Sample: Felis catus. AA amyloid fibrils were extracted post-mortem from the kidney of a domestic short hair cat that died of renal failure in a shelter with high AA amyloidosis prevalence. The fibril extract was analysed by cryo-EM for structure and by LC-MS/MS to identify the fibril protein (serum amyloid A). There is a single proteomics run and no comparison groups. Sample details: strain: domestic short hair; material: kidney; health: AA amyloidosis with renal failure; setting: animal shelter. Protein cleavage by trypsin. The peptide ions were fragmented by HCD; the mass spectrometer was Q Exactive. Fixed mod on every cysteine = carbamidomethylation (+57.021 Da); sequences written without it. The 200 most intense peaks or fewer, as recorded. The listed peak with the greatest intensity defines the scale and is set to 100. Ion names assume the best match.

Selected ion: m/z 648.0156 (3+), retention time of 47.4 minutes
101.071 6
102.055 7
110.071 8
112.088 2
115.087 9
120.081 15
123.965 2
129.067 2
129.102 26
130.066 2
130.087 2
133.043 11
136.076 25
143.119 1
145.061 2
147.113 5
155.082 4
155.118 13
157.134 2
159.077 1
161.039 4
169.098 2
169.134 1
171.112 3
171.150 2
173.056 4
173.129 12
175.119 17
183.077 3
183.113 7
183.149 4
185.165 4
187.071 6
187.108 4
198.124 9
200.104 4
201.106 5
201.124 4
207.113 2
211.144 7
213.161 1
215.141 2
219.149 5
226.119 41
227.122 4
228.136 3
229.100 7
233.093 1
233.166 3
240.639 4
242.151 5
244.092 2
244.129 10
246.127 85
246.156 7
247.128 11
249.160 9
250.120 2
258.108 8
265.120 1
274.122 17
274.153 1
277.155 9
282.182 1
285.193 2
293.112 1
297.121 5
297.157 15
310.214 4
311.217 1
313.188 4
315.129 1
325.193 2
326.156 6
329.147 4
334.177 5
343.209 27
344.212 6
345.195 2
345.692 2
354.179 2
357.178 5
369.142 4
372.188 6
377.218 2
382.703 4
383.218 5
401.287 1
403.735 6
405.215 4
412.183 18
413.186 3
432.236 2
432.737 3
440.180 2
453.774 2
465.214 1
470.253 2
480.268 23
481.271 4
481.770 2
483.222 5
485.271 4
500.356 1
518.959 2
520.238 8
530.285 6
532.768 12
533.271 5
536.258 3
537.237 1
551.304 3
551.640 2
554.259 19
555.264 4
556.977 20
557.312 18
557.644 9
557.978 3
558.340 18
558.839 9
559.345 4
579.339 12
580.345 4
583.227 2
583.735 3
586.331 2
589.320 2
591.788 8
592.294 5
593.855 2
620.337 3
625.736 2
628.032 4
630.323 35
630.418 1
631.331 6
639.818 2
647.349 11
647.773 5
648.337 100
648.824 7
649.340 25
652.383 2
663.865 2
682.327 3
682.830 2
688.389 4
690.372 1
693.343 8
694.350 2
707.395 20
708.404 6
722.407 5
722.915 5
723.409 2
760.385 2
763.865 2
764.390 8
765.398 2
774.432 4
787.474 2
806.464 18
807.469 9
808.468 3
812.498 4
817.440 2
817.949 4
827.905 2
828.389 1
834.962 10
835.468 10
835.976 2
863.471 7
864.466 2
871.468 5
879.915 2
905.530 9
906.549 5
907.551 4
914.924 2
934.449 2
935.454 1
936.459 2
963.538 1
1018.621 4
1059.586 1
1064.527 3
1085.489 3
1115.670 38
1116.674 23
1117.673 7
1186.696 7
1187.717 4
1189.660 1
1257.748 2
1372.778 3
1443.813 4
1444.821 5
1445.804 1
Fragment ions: 101.07 is immonium Q, 110.07 is immonium H, 112.09 is immonium R-NH3, 133.04 is a1, 175.12 is y1, 240.64 is y4++, 246.13 is a2, 246.16 is y2, 247.13 is a2 isotope, 258.11 is int. ADA, 274.12 is b2, 282.18 is int. APL, 297.16 is int. PQA, 310.21 is int. PLV, 311.22 is int. PLV isotope, 315.13 is int. QAD, 329.15 is int. ADAA, 343.21 is y3, 344.21 is y3 isotope, 403.74 is y7++, 412.18 is int. PQAD, 413.19 is int. PQAD isotope, 480.27 is y4, 481.27 is y4 isotope, 483.22 is int. PQADA, 554.26 is int. PQADAA, 555.26 is int. PQADAA isotope, 556.98 is y16+++, 557.31 is y16+++ isotope, 557.64 is y16+++ 2nd isotope, 557.98 is y16+++ 3rd isotope, 558.34 is y10++, 558.84 is y10++ isotope, 559.35 is y10++ 2nd isotope, 579.34 is y5, 580.35 is y5 isotope, 593.86 is y11++, 690.37 is y6-NH3, 707.40 is y6, 708.40 is y6 isotope, 722.41 is y14++, 722.92 is y14++ isotope, 806.46 is y7, 807.47 is y7 isotope, 808.47 is y7 2nd isotope, 834.96 is y16++, 835.47 is y16++ isotope, 835.98 is y16++ 2nd isotope, 905.53 is y8, 1018.62 is y9, 1115.67 is y10, 1116.67 is y10 isotope, 1117.67 is y10 2nd isotope, 1186.70 is y11, 1257.75 is y12, 1372.78 is y13, 1443.81 is y14, 1444.82 is y14 isotope
Best match: CLPQADAAPLVVQVHPAR (near certain)
Mass error: -0.2 ppm
Intensity explained: 45%
Backbone bonds with an ion: 15 of 17
From protein: Heparan sulfate proteoglycan 2 (HSPG2, A0ABI8AJX6)
Taxon: Felis catus
Order not fixed by the main ion series: C1-L2, P3-Q4